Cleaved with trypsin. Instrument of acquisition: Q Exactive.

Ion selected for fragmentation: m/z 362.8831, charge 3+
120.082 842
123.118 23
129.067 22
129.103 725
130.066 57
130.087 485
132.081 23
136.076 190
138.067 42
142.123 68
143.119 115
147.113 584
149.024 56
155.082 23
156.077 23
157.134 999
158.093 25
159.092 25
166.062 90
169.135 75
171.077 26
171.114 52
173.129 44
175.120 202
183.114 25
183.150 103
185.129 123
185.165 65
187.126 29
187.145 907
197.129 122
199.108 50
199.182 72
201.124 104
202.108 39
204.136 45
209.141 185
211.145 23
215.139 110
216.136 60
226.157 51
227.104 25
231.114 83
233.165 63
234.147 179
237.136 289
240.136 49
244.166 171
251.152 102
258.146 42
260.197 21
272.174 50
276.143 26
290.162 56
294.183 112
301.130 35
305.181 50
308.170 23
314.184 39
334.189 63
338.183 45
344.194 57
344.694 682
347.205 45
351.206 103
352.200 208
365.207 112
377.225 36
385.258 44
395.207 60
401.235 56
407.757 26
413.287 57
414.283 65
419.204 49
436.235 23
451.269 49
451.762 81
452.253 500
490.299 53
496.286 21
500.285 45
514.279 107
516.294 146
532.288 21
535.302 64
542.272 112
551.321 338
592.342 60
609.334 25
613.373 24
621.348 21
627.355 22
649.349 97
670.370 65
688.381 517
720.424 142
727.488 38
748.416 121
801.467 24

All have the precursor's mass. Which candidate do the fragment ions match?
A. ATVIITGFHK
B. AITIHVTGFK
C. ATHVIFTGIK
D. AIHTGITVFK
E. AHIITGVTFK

B; AITIHVTGFK.

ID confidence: 0.99
Fragment ions:
120.082 → Imm-F
129.103 → y1-H2O
130.087 → y1-NH3
147.113 → y1
157.134 → a2
173.129 → int VT-CO
183.114 → int VT-H2O
185.129 → b2
187.145 → int IT-CO
197.129 → int IT-H2O
201.124 → int VT
209.141 → int HV-CO
215.139 → int IT
237.136 → int HV
240.136 → int VTG-H2O
251.152 → int IH
258.146 → int VTG
294.183 → y2
334.189 → int TIH-H2O
338.183 → int HVT
344.694 → y6^2
351.206 → y3
352.200 → int TIH
395.207 → int HVTG
401.235 → y7^2
451.269 → int TIHV
451.762 → y8^2
452.253 → y4
551.321 → y5
670.370 → y6-H2O
688.381 → y6
801.467 → y7